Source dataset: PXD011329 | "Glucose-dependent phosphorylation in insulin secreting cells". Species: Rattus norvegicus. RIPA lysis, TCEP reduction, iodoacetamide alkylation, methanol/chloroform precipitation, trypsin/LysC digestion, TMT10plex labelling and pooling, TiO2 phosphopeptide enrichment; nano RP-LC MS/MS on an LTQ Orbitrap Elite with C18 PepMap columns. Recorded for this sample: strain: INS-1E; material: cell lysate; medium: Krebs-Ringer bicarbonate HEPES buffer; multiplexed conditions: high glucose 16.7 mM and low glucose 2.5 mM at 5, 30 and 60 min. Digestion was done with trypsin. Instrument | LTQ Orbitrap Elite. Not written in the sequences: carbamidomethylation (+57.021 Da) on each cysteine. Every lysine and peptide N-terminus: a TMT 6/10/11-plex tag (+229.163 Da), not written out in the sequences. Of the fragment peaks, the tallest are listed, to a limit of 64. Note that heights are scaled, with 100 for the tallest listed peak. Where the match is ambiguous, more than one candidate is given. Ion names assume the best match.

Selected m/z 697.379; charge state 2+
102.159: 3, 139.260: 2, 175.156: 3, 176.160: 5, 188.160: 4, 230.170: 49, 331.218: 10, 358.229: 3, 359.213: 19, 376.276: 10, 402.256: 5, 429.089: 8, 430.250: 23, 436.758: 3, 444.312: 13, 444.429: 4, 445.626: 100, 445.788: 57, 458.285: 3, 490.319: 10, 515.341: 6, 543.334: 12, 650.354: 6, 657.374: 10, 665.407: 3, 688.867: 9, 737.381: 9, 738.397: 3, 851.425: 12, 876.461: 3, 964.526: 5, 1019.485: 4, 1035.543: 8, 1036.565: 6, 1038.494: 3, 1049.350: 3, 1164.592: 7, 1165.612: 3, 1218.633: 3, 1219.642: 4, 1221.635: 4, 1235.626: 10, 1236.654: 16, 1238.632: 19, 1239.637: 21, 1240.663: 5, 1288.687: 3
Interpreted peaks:
mz,ion
376.28,y1
490.32,y2
650.35,y3
737.38,y4
851.43,y5
1035.54,y7
359.21,b1
430.25,b2
543.33,b3
657.37,b4
331.22,a1
402.26,a2
515.34,a3
688.87,precursor-NH3++
230.17,intact tag
Possible peptides:
1. EALNSCNK (prob. 0.99)
Chemical formula: C52[13C]8H102N14[15N]2O19S | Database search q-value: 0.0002 | Precursor neutral mass: 1392.743 Da | Order not shown by the fragments: none